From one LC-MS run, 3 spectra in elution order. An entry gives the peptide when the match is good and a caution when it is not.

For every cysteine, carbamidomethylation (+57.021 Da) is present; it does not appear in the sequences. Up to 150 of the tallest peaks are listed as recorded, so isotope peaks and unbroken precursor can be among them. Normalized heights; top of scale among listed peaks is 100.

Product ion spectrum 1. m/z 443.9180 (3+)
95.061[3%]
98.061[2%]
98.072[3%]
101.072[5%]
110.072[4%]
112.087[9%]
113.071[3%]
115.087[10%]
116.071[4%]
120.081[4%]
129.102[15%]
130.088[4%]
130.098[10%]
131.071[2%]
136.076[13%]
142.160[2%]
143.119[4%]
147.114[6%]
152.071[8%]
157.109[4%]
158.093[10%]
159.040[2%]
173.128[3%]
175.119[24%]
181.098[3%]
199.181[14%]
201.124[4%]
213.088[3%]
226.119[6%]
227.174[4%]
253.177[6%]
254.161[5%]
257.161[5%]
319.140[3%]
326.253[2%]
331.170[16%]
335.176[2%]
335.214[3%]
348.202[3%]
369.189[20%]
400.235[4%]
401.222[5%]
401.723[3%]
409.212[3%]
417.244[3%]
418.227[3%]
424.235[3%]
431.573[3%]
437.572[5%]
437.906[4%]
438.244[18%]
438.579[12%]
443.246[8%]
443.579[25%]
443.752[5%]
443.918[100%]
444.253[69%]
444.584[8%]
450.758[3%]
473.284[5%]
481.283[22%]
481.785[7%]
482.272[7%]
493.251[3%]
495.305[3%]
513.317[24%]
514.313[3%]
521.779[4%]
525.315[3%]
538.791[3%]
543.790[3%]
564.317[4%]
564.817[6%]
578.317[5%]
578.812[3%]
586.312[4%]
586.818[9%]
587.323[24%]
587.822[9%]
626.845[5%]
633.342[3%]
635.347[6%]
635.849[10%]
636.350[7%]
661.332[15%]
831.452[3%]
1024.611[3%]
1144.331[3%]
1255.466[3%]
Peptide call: no peptide assigned

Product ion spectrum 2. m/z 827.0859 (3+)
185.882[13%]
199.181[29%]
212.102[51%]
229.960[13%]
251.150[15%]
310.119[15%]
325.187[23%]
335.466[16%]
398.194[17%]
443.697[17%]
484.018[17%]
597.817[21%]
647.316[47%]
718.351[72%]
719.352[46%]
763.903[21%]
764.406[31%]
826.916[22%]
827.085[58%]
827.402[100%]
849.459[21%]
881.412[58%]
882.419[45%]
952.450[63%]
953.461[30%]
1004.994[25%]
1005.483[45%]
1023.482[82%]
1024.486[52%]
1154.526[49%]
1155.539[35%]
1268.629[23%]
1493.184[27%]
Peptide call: PNLKGTKTEQNLMAAYAGESQAR via the M+1 peak
Certainty: high, 85%
Ions assigned:
212.102  b2+
325.187  b3+
597.817  b11-NH3++
647.316  y6+
718.351  y7+
719.352  y7+ iso1
763.903  b14++
764.406  b14++ iso1
881.412  y8+
882.419  y8+ iso1
952.450  y9+
953.461  y9+ iso1
1005.483  y10-H2O+
1023.482  y10+
1024.486  y10+ iso1
1154.526  y11+

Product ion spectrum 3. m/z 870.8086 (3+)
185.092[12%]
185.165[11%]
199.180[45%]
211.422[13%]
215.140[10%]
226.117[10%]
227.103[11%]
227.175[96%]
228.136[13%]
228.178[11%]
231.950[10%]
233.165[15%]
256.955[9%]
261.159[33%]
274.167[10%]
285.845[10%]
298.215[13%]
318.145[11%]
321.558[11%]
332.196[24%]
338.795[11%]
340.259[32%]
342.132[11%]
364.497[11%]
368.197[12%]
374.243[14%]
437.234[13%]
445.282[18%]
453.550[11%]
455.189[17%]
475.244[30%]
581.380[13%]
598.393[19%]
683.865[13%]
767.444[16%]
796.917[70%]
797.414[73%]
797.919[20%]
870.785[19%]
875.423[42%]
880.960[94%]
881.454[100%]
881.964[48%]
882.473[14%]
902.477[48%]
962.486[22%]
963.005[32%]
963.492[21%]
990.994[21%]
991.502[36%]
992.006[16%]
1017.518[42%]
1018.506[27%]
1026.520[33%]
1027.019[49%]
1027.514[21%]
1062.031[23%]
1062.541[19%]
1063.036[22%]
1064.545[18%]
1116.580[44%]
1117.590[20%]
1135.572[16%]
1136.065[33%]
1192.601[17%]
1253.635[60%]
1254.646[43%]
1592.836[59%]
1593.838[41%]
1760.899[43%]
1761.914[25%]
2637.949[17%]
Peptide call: ILLFAAGYPAPELHVDSNLIHYR via the M+1 peak
Certainty: very high, 99%
Ions assigned:
199.180  a2+
227.103  internal-PE
227.175  b2+
228.136  internal-NL
228.178  b2+ iso1
233.165  internal-LF-CO
261.159  internal-LF
318.145  internal-GYP
332.196  internal-LFA
340.259  b3+
374.243  internal-LLF
445.282  internal-LLFA
475.244  y3+
683.865  y11++
796.917  y13++
797.414  y13++ iso1
797.919  y13++ iso2
880.960  y15++
881.454  y15++ iso1
881.964  y15++ iso2
882.473  y15++ iso3
902.477  y7+
962.486  y16++
990.994  y17++
991.502  y17++ iso1
992.006  y17++ iso2
1017.518  y8+
1026.520  y18++
1027.019  y18++ iso1
1027.514  y18++ iso2
1062.031  y19++
1062.541  y19++ iso1
1063.036  y19++ iso2
1116.580  y9+
1117.590  y9+ iso1
1135.572  y20++
1136.065  y20++ iso1
1253.635  y10+
1254.646  y10+ iso1
1592.836  y13+
1593.838  y13+ iso1
1760.899  y15+
1761.914  y15+ iso1

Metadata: Species in the dataset: Anaerostipes caccae and Pseudoramibacter alactolyticus. Recorded for this sample: material: cells; time: mid-exponential phase. Digestion was done with trypsin. The instrument was Q Exactive, and the fragmentation method was HCD.